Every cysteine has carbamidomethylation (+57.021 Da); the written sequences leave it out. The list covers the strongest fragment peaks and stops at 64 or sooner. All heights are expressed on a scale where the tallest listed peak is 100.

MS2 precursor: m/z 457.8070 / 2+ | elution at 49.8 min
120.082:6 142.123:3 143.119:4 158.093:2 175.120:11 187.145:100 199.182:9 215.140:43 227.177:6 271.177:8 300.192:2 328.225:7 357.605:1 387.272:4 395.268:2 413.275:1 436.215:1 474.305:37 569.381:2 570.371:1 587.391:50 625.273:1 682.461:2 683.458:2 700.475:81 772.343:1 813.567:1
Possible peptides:
* TLLLSVLR: confident, 99%
Chemical formula: C42H79N11O11
Calculated monoisotopic mass: 913.5961 Da
Matched intensity: 94%
Organism: Homo sapiens
Precursor neutral mass: 913.599 Da
Annotation: y1-17 = 158.09, y1 = 175.12, a2 = 187.15, LL-28 internal = 199.18, b2 = 215.14, LL internal = 227.18, y2-17 = 271.18, LSV internal = 300.19, b3 = 328.23, y3 = 387.27, LLSV internal = 413.28, y4 = 474.31, y5-18 = 569.38, y5 = 587.39, y6-18 = 682.46, y6 = 700.48, y7 = 813.57

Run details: Species: Homo sapiens. The proteins had been digested by trypsin. Peptide fragmentation: HCD.